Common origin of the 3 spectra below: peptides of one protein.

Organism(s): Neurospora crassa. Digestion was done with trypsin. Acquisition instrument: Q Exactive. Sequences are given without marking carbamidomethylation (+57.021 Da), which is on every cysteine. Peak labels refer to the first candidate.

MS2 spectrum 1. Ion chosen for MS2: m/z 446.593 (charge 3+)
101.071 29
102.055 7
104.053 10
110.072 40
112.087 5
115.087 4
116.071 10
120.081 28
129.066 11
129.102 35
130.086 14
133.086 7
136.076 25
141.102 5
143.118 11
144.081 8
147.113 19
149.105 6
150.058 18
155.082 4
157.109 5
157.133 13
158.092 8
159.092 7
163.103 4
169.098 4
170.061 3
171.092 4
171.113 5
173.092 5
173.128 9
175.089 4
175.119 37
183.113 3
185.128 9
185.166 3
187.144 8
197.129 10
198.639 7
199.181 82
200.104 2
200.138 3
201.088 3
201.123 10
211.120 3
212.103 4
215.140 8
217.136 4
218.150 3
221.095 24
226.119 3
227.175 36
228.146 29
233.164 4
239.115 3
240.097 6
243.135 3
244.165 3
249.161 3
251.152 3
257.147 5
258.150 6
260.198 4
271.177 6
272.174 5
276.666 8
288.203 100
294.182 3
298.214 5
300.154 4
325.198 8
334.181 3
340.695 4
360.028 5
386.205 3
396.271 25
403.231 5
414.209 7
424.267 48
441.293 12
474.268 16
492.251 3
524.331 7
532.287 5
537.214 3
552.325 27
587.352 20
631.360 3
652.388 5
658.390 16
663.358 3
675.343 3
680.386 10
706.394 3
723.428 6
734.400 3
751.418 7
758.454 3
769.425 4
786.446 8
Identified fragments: immonium Q at 101.071, immonium R-NH3 at 112.087, y1-H2O at 157.109, y1-NH3 at 158.092, b3^2+ at 163.103, y1 at 175.119, b2-NH3 at 211.120, b2 at 228.146, y2-NH3 at 271.177, b5^2+ at 276.666, y2 at 288.203, y5^2+ at 294.182, internal-IAD at 300.154, b3 at 325.198, b6^2+ at 340.695, y3-NH3 at 386.205, a4 at 396.271, y3 at 403.231, b4 at 424.267, y4 at 474.268, a5 at 524.331, b5 at 552.325, y5 at 587.352, a6 at 652.388, y6 at 658.390, b6-NH3 at 663.358, b6 at 680.386, a7 at 723.428, b7-NH3 at 734.400, b7 at 751.418, y7-NH3 at 769.425, y7 at 786.446
Matches:
1) RAPVQQAIADIR - 99%

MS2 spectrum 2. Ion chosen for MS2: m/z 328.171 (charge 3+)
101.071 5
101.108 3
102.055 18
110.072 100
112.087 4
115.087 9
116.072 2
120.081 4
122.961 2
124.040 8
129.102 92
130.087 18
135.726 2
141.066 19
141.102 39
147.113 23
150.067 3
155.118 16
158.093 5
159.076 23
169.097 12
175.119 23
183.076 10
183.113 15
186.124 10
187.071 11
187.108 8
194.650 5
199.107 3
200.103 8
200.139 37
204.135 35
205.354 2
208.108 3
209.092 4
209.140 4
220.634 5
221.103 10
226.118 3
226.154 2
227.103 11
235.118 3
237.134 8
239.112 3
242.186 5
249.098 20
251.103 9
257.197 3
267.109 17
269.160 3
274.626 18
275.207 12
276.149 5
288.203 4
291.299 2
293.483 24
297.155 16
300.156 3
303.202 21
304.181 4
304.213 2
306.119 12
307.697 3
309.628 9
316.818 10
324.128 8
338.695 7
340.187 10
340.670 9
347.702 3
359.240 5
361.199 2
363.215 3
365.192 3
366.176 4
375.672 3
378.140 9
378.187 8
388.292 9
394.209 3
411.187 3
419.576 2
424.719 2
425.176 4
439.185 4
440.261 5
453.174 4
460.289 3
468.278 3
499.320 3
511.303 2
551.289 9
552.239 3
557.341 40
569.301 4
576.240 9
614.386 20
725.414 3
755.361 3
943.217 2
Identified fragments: immonium K at 101.108, immonium E at 102.055, immonium H at 110.072, y1-H2O at 129.102, y1-NH3 at 130.087, y1 at 147.113, y2-H2O at 186.124, y2-NH3 at 187.108, a2 at 200.139, y2 at 204.135, y4^2+ at 220.634, y5-H2O^2+ at 276.149, internal-IGE at 300.156, y3 at 303.202, y6-H2O^2+ at 340.670, internal-EHV at 366.176, y7^2+ at 378.187, y4 at 440.261, internal-GEEH at 453.174, y5-H2O at 551.289, y5 at 569.301, y7 at 755.361
Matches:
1) NIGEEHVGK - 99%

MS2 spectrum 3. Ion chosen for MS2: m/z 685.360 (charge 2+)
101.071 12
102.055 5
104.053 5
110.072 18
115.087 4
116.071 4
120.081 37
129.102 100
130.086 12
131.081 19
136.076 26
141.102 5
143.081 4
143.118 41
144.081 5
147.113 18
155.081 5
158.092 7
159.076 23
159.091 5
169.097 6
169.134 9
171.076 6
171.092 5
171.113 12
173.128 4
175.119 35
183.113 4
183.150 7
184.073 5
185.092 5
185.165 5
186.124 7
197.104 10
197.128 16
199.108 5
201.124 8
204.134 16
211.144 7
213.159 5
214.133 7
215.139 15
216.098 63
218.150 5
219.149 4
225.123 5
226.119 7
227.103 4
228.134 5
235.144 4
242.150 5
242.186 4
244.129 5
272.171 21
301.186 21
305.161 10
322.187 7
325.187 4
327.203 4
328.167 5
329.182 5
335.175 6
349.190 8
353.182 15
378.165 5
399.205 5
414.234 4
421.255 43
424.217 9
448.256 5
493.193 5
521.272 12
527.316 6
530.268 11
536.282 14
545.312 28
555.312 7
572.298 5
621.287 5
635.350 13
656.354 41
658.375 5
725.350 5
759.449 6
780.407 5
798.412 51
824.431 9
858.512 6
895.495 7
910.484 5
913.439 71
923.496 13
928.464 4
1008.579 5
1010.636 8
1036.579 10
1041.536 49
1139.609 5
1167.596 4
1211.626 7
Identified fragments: immonium F at 120.081, a2 at 131.081, immonium Y at 136.076, y1-NH3 at 158.092, b2 at 159.076, y1 at 175.119, b3 at 216.098, internal-AGI at 242.150, a4 at 301.186, y2-NH3 at 305.161, y2 at 322.187, b4 at 329.182, internal-DYV at 378.165, internal-GIKD at 414.234, y3 at 421.255, internal-DYVD at 493.193, y8^2+ at 521.272, y4 at 536.282, b6 at 572.298, y5 at 635.350, y6-H2O at 780.407, y6 at 798.412, y7 at 913.439, y8 at 1041.536
Matches:
1) SAGIKDYVDVFR - 99%

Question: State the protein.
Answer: Aspartate--tRNA ligase, cytoplasmic (NCU00915, Q7SFD2).

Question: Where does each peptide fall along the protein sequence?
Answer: NIGEEHVGK (108-116), RAPVQQAIADIR (272-283), SAGIKDYVDVFR (541-552).

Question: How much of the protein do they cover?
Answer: 6% (33 of 594 residues).